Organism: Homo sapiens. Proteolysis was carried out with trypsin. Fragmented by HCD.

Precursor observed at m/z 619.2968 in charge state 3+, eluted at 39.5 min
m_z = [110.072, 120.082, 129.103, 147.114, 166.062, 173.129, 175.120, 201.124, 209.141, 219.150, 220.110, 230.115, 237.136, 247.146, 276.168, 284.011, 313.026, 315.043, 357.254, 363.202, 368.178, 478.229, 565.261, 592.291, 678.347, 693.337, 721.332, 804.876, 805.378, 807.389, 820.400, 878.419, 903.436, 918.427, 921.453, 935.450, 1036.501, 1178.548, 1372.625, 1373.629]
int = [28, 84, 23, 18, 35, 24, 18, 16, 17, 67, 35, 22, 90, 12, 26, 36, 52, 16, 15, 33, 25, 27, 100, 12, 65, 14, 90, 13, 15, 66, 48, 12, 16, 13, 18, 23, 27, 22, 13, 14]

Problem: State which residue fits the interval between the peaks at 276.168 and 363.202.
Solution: Delta = 87.034; match: serine (S) (residue mass 87.032).

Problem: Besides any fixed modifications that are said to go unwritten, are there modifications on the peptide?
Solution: None.

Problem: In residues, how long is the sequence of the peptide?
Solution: Residue count: 16.

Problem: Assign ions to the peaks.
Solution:
* 175.12 = y1 +R
* 276.17 = y2 +T
* 363.20 = y3 +S
* 478.23 = y4 +D
* 565.26 = y5 +S
* 678.35 = y6 +I
* 807.39 = y7 +E
* 935.45 = y8 +Q
* 1036.50 = y9 +T
* 592.29 = b5
* 721.33 = b6 +E
* 820.40 = b7 +V
* 921.45 = b8 +T
* 1178.55 = b10 +QE
* 918.43 = y8-NH3
* 903.44 = b8-H2O
* 693.34 = a6
* 173.13 = internal VT-CO
* 201.12 = internal VT
* 230.12 = internal TQ
* 120.08 = immonium F

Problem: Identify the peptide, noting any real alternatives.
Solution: SFRSNEVTQEISDSTR
Confidence in the match: very strong

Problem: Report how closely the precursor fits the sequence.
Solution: m/z (calc) = 619.2975; error = -1.2 ppm.